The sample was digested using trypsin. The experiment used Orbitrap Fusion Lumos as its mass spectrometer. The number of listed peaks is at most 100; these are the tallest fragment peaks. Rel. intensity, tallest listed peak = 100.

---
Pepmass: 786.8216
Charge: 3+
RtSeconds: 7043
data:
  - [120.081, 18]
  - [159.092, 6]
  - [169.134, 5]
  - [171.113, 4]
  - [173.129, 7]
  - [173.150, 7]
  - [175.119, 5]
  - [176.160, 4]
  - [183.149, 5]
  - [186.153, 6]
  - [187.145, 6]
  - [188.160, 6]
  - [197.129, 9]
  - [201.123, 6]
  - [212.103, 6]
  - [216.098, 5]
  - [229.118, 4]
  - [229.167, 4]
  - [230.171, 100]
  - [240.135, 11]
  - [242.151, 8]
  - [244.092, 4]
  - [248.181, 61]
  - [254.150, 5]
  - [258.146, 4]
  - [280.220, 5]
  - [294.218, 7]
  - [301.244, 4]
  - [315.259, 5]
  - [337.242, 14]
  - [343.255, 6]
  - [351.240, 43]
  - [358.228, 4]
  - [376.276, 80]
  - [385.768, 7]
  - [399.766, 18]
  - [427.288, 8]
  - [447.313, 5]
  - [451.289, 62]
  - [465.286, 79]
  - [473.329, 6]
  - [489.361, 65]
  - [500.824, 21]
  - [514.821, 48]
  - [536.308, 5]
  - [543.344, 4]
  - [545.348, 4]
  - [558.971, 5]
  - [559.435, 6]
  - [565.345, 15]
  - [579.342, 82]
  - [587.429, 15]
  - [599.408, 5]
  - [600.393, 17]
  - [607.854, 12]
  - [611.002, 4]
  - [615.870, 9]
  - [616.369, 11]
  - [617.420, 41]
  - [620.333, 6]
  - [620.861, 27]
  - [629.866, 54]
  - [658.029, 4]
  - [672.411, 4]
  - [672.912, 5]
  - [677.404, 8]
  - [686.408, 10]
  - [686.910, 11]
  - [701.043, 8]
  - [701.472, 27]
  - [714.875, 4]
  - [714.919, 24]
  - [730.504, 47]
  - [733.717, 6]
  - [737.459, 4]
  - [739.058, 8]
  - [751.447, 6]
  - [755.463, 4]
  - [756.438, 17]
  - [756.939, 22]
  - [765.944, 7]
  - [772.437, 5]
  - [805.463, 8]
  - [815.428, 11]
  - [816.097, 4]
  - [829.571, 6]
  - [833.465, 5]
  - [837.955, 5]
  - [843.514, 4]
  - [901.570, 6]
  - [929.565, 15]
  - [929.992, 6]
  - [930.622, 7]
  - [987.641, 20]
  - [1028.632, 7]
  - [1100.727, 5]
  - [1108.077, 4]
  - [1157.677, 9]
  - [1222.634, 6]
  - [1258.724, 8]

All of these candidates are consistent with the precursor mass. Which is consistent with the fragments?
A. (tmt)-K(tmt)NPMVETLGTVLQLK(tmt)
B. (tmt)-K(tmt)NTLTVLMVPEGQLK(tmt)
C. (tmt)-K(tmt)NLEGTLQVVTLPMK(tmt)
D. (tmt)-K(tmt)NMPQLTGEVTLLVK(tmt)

(tmt)-K(tmt)NPMVETLGTVLQLK(tmt) (A). Matched b and y ions per candidate: 23 for A, 7 for B, 5 for C and 7 for D.

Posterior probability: 0.99
Fragment annotation: int. LG 171.113, int. TV-CO 173.129, int. TV 201.123, int. NP 212.103, int. VE 229.118, tag ion 230.171, int. GTV-H2O 240.135, int. LQ 242.151, int. GTV 258.146, b_1²⁺ 294.218, b_2²⁺ 351.240, y_1 376.276, b_3²⁺ 399.766, b_4²⁺ 465.286, y_2 489.361, b_5²⁺ 514.821, a_1 559.435, b_6²⁺ 579.342, b_1 587.429, y_3-H2O 599.408, y_3-NH3 600.393, y_3 617.420, b_7-H2O²⁺ 620.861, b_7²⁺ 629.866, b_8-H2O²⁺ 677.404, b_8²⁺ 686.408, b_8²⁺ isotope 686.910, b_2 701.472, b_9²⁺ 714.919, y_4 730.504, b_10-H2O²⁺ 756.438, b_10-H2O²⁺ isotope 756.939, y_5 829.571, a_4 901.570, b_4 929.565, y_6 930.622, y_7 987.641, b_5 1028.632, y_8 1100.727, b_6 1157.677, b_7 1258.724